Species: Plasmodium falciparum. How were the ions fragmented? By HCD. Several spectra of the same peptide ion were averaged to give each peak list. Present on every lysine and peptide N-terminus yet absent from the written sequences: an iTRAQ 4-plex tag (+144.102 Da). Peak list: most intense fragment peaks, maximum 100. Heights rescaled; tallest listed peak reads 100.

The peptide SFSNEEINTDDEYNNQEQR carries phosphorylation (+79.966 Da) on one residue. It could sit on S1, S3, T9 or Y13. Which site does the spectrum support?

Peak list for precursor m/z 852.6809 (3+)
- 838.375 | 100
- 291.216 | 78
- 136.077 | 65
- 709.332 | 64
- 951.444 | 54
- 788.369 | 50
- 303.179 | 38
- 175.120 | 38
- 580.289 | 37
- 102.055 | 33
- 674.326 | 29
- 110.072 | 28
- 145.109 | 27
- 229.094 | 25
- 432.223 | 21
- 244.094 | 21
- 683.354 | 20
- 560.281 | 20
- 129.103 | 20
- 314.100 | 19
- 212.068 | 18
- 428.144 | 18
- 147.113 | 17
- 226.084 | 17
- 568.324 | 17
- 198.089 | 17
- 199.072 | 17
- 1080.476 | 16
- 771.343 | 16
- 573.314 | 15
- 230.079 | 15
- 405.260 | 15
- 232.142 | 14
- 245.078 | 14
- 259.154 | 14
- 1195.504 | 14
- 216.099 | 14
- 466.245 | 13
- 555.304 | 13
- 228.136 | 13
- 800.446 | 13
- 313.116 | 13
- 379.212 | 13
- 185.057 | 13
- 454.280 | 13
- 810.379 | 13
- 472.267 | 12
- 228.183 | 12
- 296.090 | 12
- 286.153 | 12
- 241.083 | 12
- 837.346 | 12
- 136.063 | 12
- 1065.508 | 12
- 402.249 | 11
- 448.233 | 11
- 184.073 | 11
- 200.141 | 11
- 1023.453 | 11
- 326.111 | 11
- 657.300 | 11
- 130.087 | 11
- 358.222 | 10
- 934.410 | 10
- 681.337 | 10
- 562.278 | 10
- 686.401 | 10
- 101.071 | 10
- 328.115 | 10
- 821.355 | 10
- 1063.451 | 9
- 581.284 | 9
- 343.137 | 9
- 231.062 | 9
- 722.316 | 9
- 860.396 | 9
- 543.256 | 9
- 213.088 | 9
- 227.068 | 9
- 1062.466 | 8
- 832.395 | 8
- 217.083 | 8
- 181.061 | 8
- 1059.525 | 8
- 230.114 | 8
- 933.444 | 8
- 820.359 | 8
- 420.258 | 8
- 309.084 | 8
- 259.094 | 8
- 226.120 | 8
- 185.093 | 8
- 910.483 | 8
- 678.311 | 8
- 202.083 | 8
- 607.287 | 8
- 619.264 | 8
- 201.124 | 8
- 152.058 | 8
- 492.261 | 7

The position is T9, as in SFSNEEINT[Phospho]DDEYNNQEQR. Fits T9, not Y13: y8 at 1080.476 and y9 at 1195.504. Compatible with b4 at 580.289, b5 at 709.332 and b6 at 838.375: T9. Not compatible: S3. b4 at 580.289, b5 at 709.332 and b6 at 838.375 will fit T9 but will not fit S1.

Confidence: 99%
Interpreted peaks: {"y1": 175.12, "y2": 303.18, "y3": 432.22, "y4": 560.28, "y5": 674.33, "y6": 788.37, "y8": 1080.48, "y9": 1195.50, "b1": 232.14, "b2": 379.21, "b3": 466.25, "b4": 580.29, "b5": 709.33, "b6": 838.38, "b8": 1065.51, "y2-17": 286.15, "y4-17": 543.26, "y5-17": 657.30, "y6-17": 771.34, "y8-18": 1062.47, "y8-17": 1063.45, "b3-18": 448.23, "b4-18": 562.28, "b6-18": 820.36, "b6-17": 821.36, "b7-18": 933.44, "a5": 681.34, "a6": 810.38, "internal SN-18": 184.07, "internal IN-28": 200.14, "internal SN": 202.08, "internal NE-28": 216.10, "internal DE-28": 217.08, "internal NE-18": 226.08, "internal DE-18": 227.07, "internal IN": 228.14, "internal NN": 229.09, "internal DD": 231.06, "internal EE-18": 241.08, "internal NE": 244.09, "internal DE": 245.08, "internal EE": 259.09, "Q immonium": 101.07, "E immonium": 102.06, "Y immonium": 136.08, "cleaved tag": 145.11, "b4 isotope": 581.28}